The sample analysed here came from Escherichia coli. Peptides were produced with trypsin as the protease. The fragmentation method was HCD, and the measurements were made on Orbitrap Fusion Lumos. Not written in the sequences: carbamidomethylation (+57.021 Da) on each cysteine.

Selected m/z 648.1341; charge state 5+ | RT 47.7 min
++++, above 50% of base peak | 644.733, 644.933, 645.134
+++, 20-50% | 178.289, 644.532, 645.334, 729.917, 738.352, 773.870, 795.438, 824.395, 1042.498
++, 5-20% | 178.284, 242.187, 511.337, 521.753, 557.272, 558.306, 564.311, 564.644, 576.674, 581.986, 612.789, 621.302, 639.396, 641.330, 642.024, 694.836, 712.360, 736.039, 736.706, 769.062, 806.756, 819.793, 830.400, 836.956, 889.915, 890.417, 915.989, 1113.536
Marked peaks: y9 = 1042.50 | y9^2+ = 521.75 | y10 +A = 1113.54 | y10^2+ = 557.27 | y11^2+ +Q = 621.30 | y12^2+ +F = 694.84 | y13^2+ +S = 738.35 | y14^2+ +A = 773.87 | y15^2+ +T = 824.40 | y16^2+ +M = 889.92 | b5 = 511.34 | b6 +Q = 639.40 | b13^2+ = 729.92 | b14^2+ +M = 795.44 | b15^3+ +T = 564.31 | y11-17^2+ = 612.79 | b15-18^2+ = 836.96 | b17-18^2+ = 915.99 | parent-18^5+ = 644.53 | parent-17^5+ = 644.73 | b15^3+ 13C = 564.64 | parent-17^5+ 13C = 644.93 | parent-17^5+ 13C2 = 645.13 | parent-17^5+ 13C3 = 645.33 | y16^2+ 13C = 890.42
Peptide call: RVAAIQNGKPIFYMTASFQAPEAGFEHQK
Confidence in the match: very likely
Modifications: none; Chemical formula: C147H222N40O41S; Matched intensity: 75%; Backbone bonds with an ion: 10 of 28; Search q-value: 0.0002; From protein: Acyl-CoA thioesterase 2 (tesB, P0AGG3); Measured neutral mass: 3235.634 Da